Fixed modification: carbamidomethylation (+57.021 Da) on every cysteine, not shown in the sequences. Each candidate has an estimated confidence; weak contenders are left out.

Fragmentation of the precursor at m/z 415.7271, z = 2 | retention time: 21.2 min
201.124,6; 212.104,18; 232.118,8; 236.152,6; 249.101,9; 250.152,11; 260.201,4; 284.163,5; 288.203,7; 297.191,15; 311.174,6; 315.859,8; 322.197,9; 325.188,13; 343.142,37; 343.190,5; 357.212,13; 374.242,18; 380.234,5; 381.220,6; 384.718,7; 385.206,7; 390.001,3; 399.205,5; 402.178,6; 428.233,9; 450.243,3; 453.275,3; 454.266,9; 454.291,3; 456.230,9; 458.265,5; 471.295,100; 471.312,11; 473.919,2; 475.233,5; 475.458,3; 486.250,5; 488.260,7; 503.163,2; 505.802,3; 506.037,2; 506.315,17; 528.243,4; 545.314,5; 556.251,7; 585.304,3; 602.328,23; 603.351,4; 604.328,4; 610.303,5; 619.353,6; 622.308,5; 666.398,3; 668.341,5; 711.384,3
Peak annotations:
- 260.201: y2
- 374.242: y3
- 471.295: y4
- 236.152: y4++
- 602.328: y5
- 357.212: y3-NH3
- 454.266: y4-NH3
- 585.304: y5-NH3
- 201.124: a2
- 325.188: int(PNI)
- 343.142: int(MPN)
- 456.230: int(MPNI)
Best match: EVMPNIK, probability 0.90
Molecular formula: C36H63N9O11S; Theoretical neutral mass: 829.4368 Da; Error: +3.5 ppm; Share of listed intensity explained: 47%; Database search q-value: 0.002; Protein: ABC transporter, periplasmic substrate-binding protein, hypothetical (BruAb1_2028, Q57AK5); Residues: 153-159; Species: Brucella abortus; Neutral mass: 829.440 Da

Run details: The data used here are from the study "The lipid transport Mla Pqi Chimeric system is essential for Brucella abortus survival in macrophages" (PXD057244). The sample comes from Brucella abortus. Sample conditions: material: cell lysate; extract: Strep-tag affinity pull-down of MpcA (MagStrep XT beads). The enzyme used for digestion was trypsin. Acquisition instrument: timsTOF Pro.